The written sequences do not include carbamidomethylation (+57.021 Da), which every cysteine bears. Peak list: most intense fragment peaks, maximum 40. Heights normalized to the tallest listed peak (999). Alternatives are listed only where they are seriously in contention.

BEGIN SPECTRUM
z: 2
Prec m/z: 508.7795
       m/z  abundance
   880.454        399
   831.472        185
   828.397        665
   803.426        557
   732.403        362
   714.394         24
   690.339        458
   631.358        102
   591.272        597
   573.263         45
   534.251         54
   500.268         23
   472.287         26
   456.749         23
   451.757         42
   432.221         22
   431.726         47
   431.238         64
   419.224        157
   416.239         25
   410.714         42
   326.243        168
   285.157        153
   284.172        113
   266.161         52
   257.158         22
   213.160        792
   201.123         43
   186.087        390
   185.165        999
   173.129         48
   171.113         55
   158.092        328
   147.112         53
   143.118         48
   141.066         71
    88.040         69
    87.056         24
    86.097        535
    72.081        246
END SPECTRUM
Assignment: NAVTSIFHK, confident, 99%
Modifications: none
Elemental formula: C46H73N13O13
Share of listed intensity explained: 34%
Backbone bonds with an ion: 7 of 8
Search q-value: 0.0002
Order not shown by the fragments: S5-I6
Matched peaks: 86.097 is imm(L/I) | 186.087 is b2 | 732.403 is y6 | 158.092 is a2 | 72.081 is imm(V) | 831.472 is y7 | 285.157 is b3 | 284.172 is y2 | 631.358 is y5 | 431.238 is y3 | 147.112 is y1 | 266.161 is y2-H2O | 451.757 is y8(2+) | 416.239 is y7(2+) | 714.394 is y6-H2O | 87.056 is a1 | 500.268 is prec-NH3(2+) | 257.158 is a3

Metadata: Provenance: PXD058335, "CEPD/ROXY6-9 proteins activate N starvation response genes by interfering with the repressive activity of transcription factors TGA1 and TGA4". Organism of origin: Arabidopsis thaliana. Recorded for this sample: strain: Col-0; material: root; treatment: biotin 150 µM, 1 h; extract: streptavidin pull-down of biotinylated proteins. Peptides were generated by digestion with trypsin. MS/MS acquired on Q Exactive HF. Peaks come from MaxQuant's processed lists, in which most multiply charged fragments are given as 1+.